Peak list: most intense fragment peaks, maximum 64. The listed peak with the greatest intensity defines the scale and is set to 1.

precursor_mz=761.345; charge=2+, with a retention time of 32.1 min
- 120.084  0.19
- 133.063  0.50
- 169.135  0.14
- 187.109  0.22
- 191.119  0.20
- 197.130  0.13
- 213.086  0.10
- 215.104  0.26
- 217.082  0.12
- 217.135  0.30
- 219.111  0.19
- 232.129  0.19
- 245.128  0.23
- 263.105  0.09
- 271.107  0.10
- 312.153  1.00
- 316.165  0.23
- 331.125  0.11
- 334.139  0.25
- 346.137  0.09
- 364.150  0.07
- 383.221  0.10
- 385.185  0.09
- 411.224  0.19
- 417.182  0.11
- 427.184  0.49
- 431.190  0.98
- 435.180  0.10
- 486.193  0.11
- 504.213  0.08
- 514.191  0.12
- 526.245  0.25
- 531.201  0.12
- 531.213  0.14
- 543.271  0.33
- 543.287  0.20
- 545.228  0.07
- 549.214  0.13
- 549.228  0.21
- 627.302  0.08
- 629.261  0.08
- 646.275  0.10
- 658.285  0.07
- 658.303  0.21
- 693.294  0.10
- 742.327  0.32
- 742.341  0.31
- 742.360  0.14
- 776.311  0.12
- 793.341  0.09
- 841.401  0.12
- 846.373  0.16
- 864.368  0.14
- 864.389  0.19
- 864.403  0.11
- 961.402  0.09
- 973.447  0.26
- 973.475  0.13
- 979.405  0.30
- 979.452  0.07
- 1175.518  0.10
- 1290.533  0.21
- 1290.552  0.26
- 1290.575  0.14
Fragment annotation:
  133.063 y1
  232.129 y2
  543.271 y5
  658.303 y6
  973.475 y9
  219.111 b2
  334.139 b3
  435.180 b4
  549.228 b5
  646.275 b6
  793.341 b7
  864.389 b8
  979.405 b9
  1175.518 b11
  1290.575 b12
  215.104 y2-NH3
  526.245 y5-NH3
  417.182 b4-H2O
  531.213 b5-H2O
  629.261 b6-NH3
  776.311 b7-NH3
  846.373 b8-H2O
  961.402 b9-H2O
  191.119 a2
  312.153 DPV internal
  316.165 PFA internal
  331.125 DTN internal
  346.137 FDT-H2O internal
  364.150 FDT internal
  411.224 PVDV internal
  427.184 DPVD internal
  431.190 PFAD internal
Candidate: AFDTNPFADPVDVN (confidence 0.99)
PTMs: none
Share of listed intensity explained: 61%
Cleavages seen: 11 of 13
Protein: Secretory carrier-associated membrane protein 2 (SCAMP2, O15127)
Protein's organism: Homo sapiens
Measured neutral mass: 1520.675 Da
Residues the ladder does not order: A1-F2, P10-V11

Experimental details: Species sampled: Homo sapiens. Sample details: run type: fraction series; strain: IHW09084; material: HLA-homozygous B lymphoblastoid cells; medium: RPMI with 15% fetal bovine serum and sodium pyruvate; extract: HLA-DQ-bound peptides (SPVL3 antibody affinity eluate); fraction: RP-HPLC fraction 23. Measurement was carried out with no protease digestion. The experiment used TripleTOF 5600 as its mass spectrometer.